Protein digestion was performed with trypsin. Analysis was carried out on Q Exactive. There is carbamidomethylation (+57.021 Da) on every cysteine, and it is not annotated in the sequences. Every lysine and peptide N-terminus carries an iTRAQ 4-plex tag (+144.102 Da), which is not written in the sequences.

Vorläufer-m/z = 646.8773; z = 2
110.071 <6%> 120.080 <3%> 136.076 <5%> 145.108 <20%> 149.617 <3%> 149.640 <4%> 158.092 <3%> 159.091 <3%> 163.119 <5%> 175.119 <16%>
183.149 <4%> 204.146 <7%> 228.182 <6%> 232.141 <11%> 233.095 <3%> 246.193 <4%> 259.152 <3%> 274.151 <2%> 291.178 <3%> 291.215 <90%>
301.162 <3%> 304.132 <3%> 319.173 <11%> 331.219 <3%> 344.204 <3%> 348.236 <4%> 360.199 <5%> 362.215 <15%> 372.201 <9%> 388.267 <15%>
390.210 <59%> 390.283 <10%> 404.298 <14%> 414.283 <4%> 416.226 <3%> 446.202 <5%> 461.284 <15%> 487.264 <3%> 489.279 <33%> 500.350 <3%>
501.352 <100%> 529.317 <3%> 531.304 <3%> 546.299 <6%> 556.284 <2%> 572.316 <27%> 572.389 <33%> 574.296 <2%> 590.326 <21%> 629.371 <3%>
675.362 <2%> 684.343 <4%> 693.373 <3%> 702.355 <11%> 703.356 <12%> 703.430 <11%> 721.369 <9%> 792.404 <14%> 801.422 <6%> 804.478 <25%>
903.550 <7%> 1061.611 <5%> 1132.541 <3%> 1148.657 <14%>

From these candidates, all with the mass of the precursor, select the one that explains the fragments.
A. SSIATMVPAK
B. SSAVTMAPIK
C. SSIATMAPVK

B

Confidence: 99%
What each peak is:
501.352,y3
291.215,y1
390.210,b3
572.389,y4
489.279,b4
572.316,b5-H2O
804.478,y6
590.326,b5
145.108,cleaved tag
362.215,a3
461.284,a4
792.404,b7
404.298,y2
703.356,b6-H2O
232.141,b1
703.430,y5
319.173,b2
721.369,b6
372.201,b3-H2O
204.146,a1
903.550,y7
1061.611,y9
301.162,b2-H2O
233.095,int(TM)
291.178,a2
304.132,int(TMA)
693.373,a6